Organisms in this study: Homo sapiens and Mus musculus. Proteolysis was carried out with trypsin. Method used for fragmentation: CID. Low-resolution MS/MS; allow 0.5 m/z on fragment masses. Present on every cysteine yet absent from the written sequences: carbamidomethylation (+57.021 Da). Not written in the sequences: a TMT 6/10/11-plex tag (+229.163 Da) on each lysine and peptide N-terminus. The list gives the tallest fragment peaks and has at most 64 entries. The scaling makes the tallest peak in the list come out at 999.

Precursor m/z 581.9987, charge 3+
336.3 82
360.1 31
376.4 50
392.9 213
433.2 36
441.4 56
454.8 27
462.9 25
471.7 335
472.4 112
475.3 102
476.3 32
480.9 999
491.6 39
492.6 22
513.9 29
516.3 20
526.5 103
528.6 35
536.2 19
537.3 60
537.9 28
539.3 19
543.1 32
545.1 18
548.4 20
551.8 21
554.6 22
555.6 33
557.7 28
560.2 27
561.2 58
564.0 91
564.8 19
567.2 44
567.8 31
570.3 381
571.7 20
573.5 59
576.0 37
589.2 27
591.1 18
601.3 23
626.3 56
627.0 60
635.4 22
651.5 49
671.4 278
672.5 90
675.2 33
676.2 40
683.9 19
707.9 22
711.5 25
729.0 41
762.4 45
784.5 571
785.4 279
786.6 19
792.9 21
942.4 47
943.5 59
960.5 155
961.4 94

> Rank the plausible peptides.
VTLQIPTSSLDANR, probability 99%

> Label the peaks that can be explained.
480.9 y9(2+); 784.5 b5; 570.3 b9-18(2+) or y5-18; 471.7 y9-18(2+); 671.4 b4; 392.9 b5(2+); 960.5 y9; 526.5 b8-18(2+); 475.3 y4; 961.4 y9 M+1; 672.5 b4 M+1; 336.3 b4(2+); 537.3 y10(2+); 762.4 y7; 675.2 y6; 476.3 y4 M+1; 360.1 y3; 601.3 y11(2+)

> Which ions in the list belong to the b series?
b4 and b5.

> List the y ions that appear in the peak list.
y3, y4, y6, y7, y9, y10 and y11.

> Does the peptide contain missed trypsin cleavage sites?
It has none.

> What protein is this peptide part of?
Kinesin family member 13B (Kif13b, A0A286YCV9, Mus musculus), residues 715 to 728.